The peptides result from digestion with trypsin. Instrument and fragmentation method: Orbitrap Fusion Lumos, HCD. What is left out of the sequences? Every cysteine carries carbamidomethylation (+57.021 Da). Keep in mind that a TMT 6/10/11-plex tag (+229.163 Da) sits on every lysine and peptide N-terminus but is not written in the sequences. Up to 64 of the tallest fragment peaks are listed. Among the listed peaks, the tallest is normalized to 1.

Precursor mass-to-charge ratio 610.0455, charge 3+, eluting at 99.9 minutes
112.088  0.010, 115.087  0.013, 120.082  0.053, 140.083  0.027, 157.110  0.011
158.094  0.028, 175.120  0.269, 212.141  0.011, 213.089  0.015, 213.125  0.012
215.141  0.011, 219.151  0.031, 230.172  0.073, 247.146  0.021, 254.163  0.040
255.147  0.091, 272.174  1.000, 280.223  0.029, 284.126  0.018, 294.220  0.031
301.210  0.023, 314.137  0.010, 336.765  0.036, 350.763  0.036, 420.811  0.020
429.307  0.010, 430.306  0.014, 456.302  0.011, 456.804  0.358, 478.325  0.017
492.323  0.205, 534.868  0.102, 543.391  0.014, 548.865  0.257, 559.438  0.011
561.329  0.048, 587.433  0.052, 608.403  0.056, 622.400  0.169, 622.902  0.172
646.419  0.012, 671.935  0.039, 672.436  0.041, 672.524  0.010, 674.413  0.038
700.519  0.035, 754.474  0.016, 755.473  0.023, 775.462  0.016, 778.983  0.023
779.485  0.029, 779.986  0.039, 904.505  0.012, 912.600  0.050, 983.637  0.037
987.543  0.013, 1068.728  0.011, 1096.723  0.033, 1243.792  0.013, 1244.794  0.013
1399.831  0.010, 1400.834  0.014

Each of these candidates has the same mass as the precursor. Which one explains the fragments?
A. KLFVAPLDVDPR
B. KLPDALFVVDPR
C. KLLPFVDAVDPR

The answer is KLPDALFVVDPR, option B.

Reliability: firm
Marked peaks: 272.174 [y2], 456.804 [b4 2+], 175.120 [y1], 548.865 [b6 2+], 492.323 [b5 2+], 622.902 [b7 2+ M+1], 622.400 [b7 2+], 255.147 [y2-NH3], 230.172 [cleaved tag], 120.082 [imm F], 587.433 [b1], 912.600 [b4], 672.436 [b8 2+ M+1], 254.163 [y2-H2O], 671.935 [b8 2+], 779.986 [b10 2+ M+2], 983.637 [b5], 350.763 [b2 2+], 700.519 [b2], 1096.723 [b6], 294.220 [b1 2+], 219.151 [internal FV-CO], 779.485 [b10 2+ M+1], 158.094 [y1-NH3], 778.983 [b10 2+], 247.146 [internal FV], 284.126 [internal PDA], 213.089 [internal PD], 1244.794 [b7 M+1], 1243.792 [b7], 157.110 [y1-H2O], 559.438 [a1], 1068.728 [a6], 672.524 [a2], 112.088 [imm R-NH3]